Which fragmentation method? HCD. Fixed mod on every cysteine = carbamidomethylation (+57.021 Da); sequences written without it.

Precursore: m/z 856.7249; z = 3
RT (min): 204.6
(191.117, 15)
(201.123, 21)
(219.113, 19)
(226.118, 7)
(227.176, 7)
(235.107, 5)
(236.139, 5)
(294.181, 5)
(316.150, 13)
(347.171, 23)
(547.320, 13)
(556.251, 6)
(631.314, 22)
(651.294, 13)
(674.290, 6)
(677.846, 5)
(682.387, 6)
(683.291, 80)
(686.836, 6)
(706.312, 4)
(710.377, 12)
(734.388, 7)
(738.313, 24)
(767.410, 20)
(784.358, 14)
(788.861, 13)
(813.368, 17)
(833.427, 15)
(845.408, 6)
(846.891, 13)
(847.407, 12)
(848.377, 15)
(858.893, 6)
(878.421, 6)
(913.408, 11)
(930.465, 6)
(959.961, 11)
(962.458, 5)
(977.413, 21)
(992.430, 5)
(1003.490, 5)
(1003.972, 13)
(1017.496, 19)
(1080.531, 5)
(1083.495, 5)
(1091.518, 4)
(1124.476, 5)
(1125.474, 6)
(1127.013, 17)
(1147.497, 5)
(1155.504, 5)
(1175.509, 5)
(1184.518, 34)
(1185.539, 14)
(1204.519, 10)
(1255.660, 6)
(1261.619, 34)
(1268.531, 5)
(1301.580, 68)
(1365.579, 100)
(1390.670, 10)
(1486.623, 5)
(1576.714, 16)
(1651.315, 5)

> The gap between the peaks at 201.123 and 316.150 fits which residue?
A gap of 115.027 fits aspartate (D), residue mass 115.027.

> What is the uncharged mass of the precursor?
That works out to 2567.153 Da: (m/z − 1.00728) × 3.

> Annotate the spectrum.
b2 201.123, b3 316.150, y6 547.320, y12++ 631.314, y13-H2O++ 686.836, y7 710.377, y8 767.410, y15++ 788.861, y16++ 845.408, y9 930.465, y18++ 959.961, b9 992.430, y19++ 1003.490, y10 1017.496, y20++ 1083.495, y21++ 1127.013, y22-H2O++ 1175.509, y22++ 1184.518, y12 1261.619, y13 1390.670, y15 1576.714

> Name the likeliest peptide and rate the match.
SLDSCSTQLGEEPFSYGYGGTGKK (99%)

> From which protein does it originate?
Heterogeneous nuclear ribonucleoprotein U-like protein 1 (HNRNPUL1, Q9BUJ2), residues 287 to 310.

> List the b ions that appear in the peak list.
b2, b3 and b9.

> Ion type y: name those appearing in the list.
y6, y7, y8, y9, y10, y12, y13, y15, y16, y18, y19, y20, y21 and y22.